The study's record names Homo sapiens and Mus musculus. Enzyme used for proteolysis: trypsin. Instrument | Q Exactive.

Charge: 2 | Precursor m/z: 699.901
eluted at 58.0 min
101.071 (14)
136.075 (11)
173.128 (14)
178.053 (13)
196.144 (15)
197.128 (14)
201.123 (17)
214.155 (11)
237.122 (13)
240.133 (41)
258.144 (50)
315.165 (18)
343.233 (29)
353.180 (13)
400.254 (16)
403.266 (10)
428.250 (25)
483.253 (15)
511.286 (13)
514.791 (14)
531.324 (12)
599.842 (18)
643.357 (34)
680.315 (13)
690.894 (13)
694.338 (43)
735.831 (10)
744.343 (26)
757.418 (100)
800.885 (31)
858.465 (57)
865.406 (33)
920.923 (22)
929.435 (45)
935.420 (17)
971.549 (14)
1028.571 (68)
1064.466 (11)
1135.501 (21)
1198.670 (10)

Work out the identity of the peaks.
ion	m/z
y6	757.418
y9	1028.571
y7	858.465
b3	258.144
b3-H2O	240.133
y12(2+)	643.357
b5	428.250
int SGLG	315.165
y11(2+)	599.842
b2	201.123
a5	400.254
int PEQK	483.253
a2	173.128
y9(2+)	514.791
y8	971.549
imm Q	101.071
p-H2O(2+)	690.894
y4	531.324
y3	403.266
y11	1198.670

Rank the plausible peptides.
ISGLGLTPEQKQK (prob. 0.99)

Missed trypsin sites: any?
1 skipped, after K11.

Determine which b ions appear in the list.
b2, b3 and b5.

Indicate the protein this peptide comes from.
Apoptosis-inducing factor 1, mitochondrial (AIFM1, O95831, Homo sapiens), residues 99 to 111.